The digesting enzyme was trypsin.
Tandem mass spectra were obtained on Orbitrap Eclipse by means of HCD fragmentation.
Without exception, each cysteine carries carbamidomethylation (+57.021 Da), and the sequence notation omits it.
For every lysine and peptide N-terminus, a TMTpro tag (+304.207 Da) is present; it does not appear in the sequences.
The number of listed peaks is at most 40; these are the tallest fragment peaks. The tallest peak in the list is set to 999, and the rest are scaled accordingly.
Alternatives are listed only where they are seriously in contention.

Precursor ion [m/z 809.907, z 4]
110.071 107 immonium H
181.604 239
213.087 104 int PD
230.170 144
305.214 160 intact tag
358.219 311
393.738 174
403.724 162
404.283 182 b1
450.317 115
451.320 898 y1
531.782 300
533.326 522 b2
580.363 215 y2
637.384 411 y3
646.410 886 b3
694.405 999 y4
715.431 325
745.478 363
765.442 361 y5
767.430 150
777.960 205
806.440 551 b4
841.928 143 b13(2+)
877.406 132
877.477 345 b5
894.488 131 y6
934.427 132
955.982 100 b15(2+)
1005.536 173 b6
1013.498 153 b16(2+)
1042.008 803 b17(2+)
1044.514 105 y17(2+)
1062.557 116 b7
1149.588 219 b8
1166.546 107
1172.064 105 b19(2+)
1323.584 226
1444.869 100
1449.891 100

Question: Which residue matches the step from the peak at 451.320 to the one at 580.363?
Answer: A residue mass of 129.043, that of glutamate (E), matches the observed gap of 129.043.

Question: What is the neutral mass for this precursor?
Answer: Computed: 3235.599 Da. Method: (m/z − 1.00728) × 4.

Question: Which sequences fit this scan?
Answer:
- VELCAQGSPDLAHLDDGPYEAGGEK (prob. 0.99)

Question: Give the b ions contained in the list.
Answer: b1, b2, b3, b4, b5, b6, b7, b8, b13, b15, b16, b17 and b19.

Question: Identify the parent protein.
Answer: Integrin alpha-7 (Itga7, Q61738), residues 228 to 252.